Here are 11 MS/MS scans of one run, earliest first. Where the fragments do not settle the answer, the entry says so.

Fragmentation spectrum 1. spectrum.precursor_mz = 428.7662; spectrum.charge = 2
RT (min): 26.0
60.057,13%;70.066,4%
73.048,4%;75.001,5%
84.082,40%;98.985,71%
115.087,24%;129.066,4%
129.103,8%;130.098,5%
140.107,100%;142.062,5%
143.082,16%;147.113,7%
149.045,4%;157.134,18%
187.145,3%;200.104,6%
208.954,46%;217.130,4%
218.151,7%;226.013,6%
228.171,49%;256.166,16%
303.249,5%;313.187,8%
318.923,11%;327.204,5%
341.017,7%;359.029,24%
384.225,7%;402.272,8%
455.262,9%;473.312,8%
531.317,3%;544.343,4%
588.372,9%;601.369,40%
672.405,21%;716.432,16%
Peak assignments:
ion	m/z
y(1)	147.11
y(2)	218.15
y(3)	402.27
y(4)	473.31
y(5)	544.34
y(6)	601.37
y(7)	672.41
b(2)	256.17
b(3)	313.19
b(4)	384.23
b(5)	455.26
y(1)-H2O	129.10
a(1)	157.13
a(2)	228.17
internal-AGA	200.10
internal-AAK(prop)	327.20
imm(K-NH3)	84.08
Assignment: K(prop)AGAAK(prop)AK
Confidence: 0.90
Alternatives: none
PTMs: propionylation on K1 and propionylation on K6 | Cleavages seen: 7 of 7 | Observed mass: 855.518 Da

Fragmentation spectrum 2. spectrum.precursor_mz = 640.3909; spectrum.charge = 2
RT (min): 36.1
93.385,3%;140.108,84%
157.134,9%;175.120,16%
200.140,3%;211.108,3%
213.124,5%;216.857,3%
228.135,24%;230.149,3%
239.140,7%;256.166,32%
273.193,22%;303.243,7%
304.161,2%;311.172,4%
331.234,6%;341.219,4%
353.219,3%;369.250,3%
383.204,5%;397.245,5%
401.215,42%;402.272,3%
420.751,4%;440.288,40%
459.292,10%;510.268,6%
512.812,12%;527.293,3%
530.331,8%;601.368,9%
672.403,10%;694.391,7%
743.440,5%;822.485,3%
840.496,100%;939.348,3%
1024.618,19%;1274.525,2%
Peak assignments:
ion	m/z
y(1)	175.12
y(2)	304.16
y(4)	601.37
y(5)	672.40
y(7)	840.50
y(7)(2+)	420.75
b(2)	228.14
b(3)	341.22
b(4)	440.29
y(7)-H2O	822.49
b(2)-NH3	211.11
a(2)	200.14
internal-APAI	353.22
internal-AIK(prop)	369.25
Assignment: LNLVAPAIK(prop)ER
Confidence: 0.85
Alternatives: none
PTMs: propionylation on K9 | Cleavages seen: 7 of 10 | Observed mass: 1278.767 Da

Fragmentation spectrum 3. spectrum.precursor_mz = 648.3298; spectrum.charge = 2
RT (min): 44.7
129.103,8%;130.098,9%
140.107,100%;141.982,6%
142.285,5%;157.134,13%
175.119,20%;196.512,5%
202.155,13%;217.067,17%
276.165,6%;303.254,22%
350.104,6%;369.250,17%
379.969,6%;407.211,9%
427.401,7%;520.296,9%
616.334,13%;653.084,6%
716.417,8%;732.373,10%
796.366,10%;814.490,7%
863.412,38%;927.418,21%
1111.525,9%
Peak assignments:
ion	m/z
y(1)	175.12
y(2)	276.17
y(3)	407.21
y(4)	520.30
y(6)	796.37
y(7)	927.42
y(8)	1111.53
b(2)	369.25
y(6)-CH4SO	732.37
y(7)-CH4SO	863.41
a(1)	157.13
p-CH4SO(2+)	616.33
Assignment: K(prop)K(prop)MM(ox)EIMTR
Confidence: 0.60
Alternatives: (prop)-KK(prop)MM(ox)EIMTR - 0.25
Observed mass: 1294.645 Da

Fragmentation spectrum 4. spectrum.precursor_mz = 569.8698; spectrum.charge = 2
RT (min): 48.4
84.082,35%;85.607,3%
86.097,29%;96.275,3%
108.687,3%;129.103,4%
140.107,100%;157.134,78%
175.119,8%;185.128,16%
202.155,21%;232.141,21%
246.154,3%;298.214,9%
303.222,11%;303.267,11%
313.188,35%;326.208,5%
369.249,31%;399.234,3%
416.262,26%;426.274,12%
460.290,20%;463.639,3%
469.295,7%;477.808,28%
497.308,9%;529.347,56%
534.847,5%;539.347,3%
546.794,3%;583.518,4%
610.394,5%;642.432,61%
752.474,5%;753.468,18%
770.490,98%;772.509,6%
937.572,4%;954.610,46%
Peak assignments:
ion	m/z
y(1)	175.12
y(2)	232.14
y(3)	416.26
y(4)	529.35
y(5)	642.43
y(6)	770.49
y(7)	954.61
y(7)(2+)	477.81
b(2)	185.13
b(3)	369.25
b(4)	497.31
b(5)	610.39
y(3)-NH3	399.23
y(6)-NH3	753.47
y(7)-NH3(2+)	469.30
a(2)	157.13
internal-IK(prop)	298.21
internal-K(prop)Q	313.19
internal-IK(prop)Q	426.27
imm(L/I)	86.10
Assignment: AIK(prop)QIIK(prop)GR
Confidence: 0.90
Alternatives: none
PTMs: propionylation on K3 and propionylation on K7 | Cleavages seen: 7 of 8 | Observed mass: 1137.725 Da

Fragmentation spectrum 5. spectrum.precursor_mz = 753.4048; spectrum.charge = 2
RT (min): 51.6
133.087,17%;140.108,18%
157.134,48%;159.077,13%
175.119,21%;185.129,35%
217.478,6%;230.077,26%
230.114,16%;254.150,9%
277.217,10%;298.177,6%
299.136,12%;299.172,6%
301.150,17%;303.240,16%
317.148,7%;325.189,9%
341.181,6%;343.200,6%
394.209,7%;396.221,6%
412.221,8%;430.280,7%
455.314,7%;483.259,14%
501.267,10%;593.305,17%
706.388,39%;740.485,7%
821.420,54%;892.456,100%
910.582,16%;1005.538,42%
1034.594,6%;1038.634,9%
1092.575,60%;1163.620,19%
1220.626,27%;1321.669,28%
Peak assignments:
ion	m/z
y(1)	175.12
y(4)	593.31
y(5)	706.39
y(6)	821.42
y(7)	892.46
y(8)	1005.54
y(9)	1092.58
y(10)	1163.62
y(11)	1220.63
y(12)	1321.67
b(2)	185.13
b(4)	343.20
b(6)	501.27
b(4)-H2O	325.19
b(5)-H2O	396.22
b(6)-H2O	483.26
a(2)	157.13
internal-TG	159.08
internal-TGA	230.11
internal-TGAS	317.15
Assignment: AITGASLADIM(ox)AK(lac)R
Confidence: 0.75
Alternatives: none
Observed mass: 1504.795 Da

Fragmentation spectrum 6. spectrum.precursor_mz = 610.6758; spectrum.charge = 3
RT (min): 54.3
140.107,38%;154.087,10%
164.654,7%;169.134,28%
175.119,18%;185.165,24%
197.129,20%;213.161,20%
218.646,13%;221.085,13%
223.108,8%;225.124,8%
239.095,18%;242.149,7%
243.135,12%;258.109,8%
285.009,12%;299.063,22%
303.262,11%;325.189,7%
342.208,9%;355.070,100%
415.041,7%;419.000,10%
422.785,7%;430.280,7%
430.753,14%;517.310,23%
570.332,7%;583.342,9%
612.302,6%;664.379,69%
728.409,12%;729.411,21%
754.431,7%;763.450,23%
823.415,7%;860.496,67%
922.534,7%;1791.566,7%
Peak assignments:
ion	m/z
y(1)	175.12
y(3)	430.28
y(4)	517.31
y(5)	664.38
y(6)	763.45
y(7)	860.50
y(7)(2+)	430.75
b(2)	213.16
b(3)	342.21
b(5)	583.34
a(2)	185.17
Assignment: VLEQLTGQTPVFSK(prop)AR
Confidence: 0.90
Alternatives: none
PTMs: propionylation on K14 | Cleavages seen: 9 of 15 | Observed mass: 1829.006 Da

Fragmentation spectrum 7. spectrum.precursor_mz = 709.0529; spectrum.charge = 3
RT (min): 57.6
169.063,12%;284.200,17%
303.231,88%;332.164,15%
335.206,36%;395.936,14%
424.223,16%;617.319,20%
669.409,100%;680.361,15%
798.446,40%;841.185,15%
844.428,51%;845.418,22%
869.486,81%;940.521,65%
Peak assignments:
ion	m/z
y(5)	669.41
y(5)(2+)	335.21
y(6)	798.45
y(7)	869.49
y(8)	940.52
b(8)	844.43
internal-K(prop)V	284.20
Assignment: MIASQVVDINLAAEPK(prop)VNR picked at isotope +1
Confidence: 0.30
Alternatives: MIASQVVDIN(deam)LAAEPK(prop)VNR - 0.05
Observed mass: 2124.137 Da (M+1 peak)

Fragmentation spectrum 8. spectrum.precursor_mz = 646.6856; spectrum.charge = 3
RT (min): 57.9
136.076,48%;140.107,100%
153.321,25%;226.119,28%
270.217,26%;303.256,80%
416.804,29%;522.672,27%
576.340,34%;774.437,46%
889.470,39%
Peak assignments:
ion	m/z
y(6)	576.34
y(8)	774.44
y(9)	889.47
imm(Y)	136.08
Assignment: FGIAAK(prop)YQLDPTASISAK picked at isotope +1
Confidence: 0.40
Alternatives: none
Observed mass: 1937.035 Da (M+1 peak)

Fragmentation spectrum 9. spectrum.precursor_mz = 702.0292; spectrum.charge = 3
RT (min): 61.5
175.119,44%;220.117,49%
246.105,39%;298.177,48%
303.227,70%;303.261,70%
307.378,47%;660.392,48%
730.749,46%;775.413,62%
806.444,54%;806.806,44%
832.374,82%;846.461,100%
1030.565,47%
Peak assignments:
ion	m/z
y(6)	660.39
y(7)	775.41
y(8)	846.46
y(9)	1030.57
b(4)(2+)	220.12
b(7)	832.37
Assignment: HSTLDFMLGAK(prop)ADGETILK picked at isotope +1
Confidence: 0.40
Alternatives: none
Observed mass: 2103.066 Da (M+1 peak)

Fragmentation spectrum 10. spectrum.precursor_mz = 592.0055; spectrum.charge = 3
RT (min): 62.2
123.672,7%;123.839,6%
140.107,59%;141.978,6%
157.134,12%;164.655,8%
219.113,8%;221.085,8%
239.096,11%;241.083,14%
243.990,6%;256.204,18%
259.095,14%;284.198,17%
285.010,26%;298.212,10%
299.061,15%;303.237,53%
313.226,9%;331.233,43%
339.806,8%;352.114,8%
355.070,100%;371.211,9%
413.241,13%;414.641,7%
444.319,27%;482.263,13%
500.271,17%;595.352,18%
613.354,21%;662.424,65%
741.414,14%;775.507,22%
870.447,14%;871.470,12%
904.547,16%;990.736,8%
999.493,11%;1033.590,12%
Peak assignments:
ion	m/z
y(2)	331.23
y(3)	444.32
y(5)	662.42
y(6)	775.51
y(7)	904.55
y(8)	1033.59
b(2)	284.20
b(3)	413.24
b(4)	500.27
b(5)	613.35
b(6)	741.41
b(6)(2+)	371.21
b(7)	870.45
b(8)	999.49
y(2)-H2O	313.23
b(4)-H2O	482.26
b(5)-H2O	595.35
a(1)	157.13
a(2)	256.20
internal-AF	219.11
internal-EE-H2O	241.08
internal-EE	259.10
internal-LK(prop)	298.21
Assignment: (prop)-KVESLQEEIAFLK(prop)K
Confidence: 0.80
Alternatives: K(prop)VESLQEEIAFLK(prop)K - 0.05
Observed mass: 1772.995 Da

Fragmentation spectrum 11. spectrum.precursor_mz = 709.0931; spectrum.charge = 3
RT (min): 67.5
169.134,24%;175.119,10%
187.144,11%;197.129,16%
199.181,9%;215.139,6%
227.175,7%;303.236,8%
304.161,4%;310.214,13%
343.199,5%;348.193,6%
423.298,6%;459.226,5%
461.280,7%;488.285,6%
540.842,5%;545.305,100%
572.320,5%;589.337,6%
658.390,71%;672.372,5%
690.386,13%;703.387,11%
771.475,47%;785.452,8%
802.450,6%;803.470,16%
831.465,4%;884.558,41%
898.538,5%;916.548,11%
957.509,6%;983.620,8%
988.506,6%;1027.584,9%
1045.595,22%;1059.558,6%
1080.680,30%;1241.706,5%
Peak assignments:
ion	m/z
y(1)	175.12
y(2)	304.16
y(3)	488.29
y(4)	545.31
y(5)	658.39
y(6)	771.48
y(7)	884.56
y(8)	983.62
y(9)	1080.68
y(9)(2+)	540.84
b(2)	215.14
b(3)	343.20
b(5)	690.39
b(6)	803.47
b(7)	916.55
b(8)	1045.60
b(10)	1241.71
b(2)-H2O	197.13
b(5)-H2O	672.37
b(6)-H2O	785.45
b(7)-H2O	898.54
b(8)-H2O	1027.58
a(2)	187.14
internal-LL-CO	199.18
internal-LL	227.18
internal-PVL	310.21
internal-YK(prop)	348.19
internal-PVLL	423.30
internal-YK(prop)L	461.28
internal-LQYK(prop)	589.34
Assignment: TLQYK(prop)LLEPVLLLGK(prop)ER
Confidence: 0.90
Alternatives: none
PTMs: propionylation on K5 and propionylation on K15 | Cleavages seen: 14 of 16 | Observed mass: 2124.257 Da

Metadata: The origin of the sample is Homo sapiens. Sample conditions: run type: blank. Protein digestion was performed with trypsin. For these measurements the instrument was Q Exactive HF and fragmentation was done by HCD.